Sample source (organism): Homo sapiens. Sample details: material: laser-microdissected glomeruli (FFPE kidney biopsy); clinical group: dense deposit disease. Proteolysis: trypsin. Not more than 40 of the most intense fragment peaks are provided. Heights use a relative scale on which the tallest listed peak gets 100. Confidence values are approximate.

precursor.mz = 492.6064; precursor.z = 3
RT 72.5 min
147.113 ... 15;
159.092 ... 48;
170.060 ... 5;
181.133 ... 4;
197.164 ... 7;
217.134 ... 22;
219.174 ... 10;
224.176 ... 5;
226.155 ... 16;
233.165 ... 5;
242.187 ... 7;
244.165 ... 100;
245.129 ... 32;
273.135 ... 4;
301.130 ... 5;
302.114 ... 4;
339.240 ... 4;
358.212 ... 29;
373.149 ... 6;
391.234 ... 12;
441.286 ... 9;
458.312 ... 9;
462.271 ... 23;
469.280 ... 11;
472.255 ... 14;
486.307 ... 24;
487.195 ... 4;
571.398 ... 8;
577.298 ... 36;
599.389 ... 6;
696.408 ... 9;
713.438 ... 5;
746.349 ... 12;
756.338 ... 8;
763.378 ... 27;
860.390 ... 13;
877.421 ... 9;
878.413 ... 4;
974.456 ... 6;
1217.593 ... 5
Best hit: KLPFLNWDAFPK
Estimated confidence: 0.99
Formula: C74H106N16O16; Theoretical neutral mass: 1474.7973 Da; Share of listed intensity explained: 90%; Protein match: Keratinocyte differentiation-associated protein (KRTDAP, P60985); Species: Homo sapiens; Measured neutral mass: 1474.797 Da
Peak annotations:
  147.113 y1
  159.092 imm. W
  217.134 int(PF-CO)
  224.176 b2-H2O
  226.155 y2-H2O
  242.187 b2
  244.165 y2
  245.129 int(PF)
  273.135 int(NW-CO)
  301.130 int(NW)
  302.114 int(WD)
  339.240 b3
  358.212 int(LPF)
  373.149 int(WDA)
  391.234 y3
  458.312 a4
  462.271 y4
  469.280 b4-NH3
  472.255 int(PFLN)
  486.307 b4
  487.195 int(NWDA)
  571.398 a5
  577.298 y5
  599.389 b5
  696.408 b6-NH3
  713.438 b6
  746.349 y6-NH3
  763.378 y6
  860.390 y7-NH3
  877.421 y7
  1217.593 y10-NH3